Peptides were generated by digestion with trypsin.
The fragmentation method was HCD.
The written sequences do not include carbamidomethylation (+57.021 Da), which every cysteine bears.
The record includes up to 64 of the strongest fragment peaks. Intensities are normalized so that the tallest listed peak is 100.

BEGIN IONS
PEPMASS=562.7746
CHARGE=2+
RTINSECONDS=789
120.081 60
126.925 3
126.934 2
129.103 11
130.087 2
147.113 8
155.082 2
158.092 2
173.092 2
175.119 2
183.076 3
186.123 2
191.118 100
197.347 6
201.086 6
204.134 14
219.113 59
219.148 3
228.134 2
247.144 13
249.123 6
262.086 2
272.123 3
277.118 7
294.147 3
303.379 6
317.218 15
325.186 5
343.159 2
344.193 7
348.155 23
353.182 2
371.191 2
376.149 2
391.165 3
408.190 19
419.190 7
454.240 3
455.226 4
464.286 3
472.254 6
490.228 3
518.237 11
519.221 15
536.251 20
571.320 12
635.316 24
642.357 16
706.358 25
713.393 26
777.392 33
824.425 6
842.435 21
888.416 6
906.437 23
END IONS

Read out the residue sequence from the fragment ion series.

Precursor at m/z 562.7746 and 2+, hence neutral mass 1123.535 Da.

Take water plus a proton (19.018) as the start and read the y series from the C-terminus:
y1 147.113: +128.095 = K
y2 294.147: +147.034 = M(+15.99)
y3 408.190: +114.043 = N
y4 536.251: +128.061 = Q
y5 635.316: +99.065 = V
y6 706.358: +71.042 = A
y7 777.392: +71.034 = A
y8 906.437: +129.045 = E
Between the last y ion and the whole peptide (MH+): 218.10 = a gap consistent with A + F

b ladder from the N-terminus, baseline proton = 1.007:
b2 219.113: +218.106 = a gap consistent with A + F
b3 348.155: +129.042 = E
b4 419.190: +71.035 = A
b5 490.228: +71.038 = A

From these steps alone: <gap 218.106>EAAVQNM(+15.99)K.

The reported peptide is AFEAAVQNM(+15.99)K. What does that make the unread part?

AF accounts for the 218.106 gap (calc. 218.106).
Calculated mass 1123.533 Da; observed 1123.535 Da.

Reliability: 99%
Matched peaks: 191.118 a2 | 120.081 immonium F | 219.113 b2 | 777.392 y7 | 713.393 y7-CH4SO | 706.358 y6 | 635.316 y5 | 348.155 b3 | 906.437 y8 | 842.435 y8-CH4SO | 536.251 y4 | 408.190 y3 | 642.357 y6-CH4SO | 519.221 y4-NH3 | 571.320 y5-CH4SO | 129.103 y1-H2O | 518.237 y4-H2O | 147.113 y1 | 277.118 y2-NH3 | 419.190 b4 | 344.193 y3-CH4SO | 888.416 y8-H2O | 472.254 y4-CH4SO | 201.086 internal-EA | 490.228 b5 | 294.147 y2 | 183.076 internal-EA-H2O | 391.165 y3-NH3 | 272.123 internal-EAA | 130.087 y1-NH3 | 228.134 internal-VQ | 173.092 internal-EA-CO | 262.086 internal-NM(+15.99) | 371.191 internal-EAAV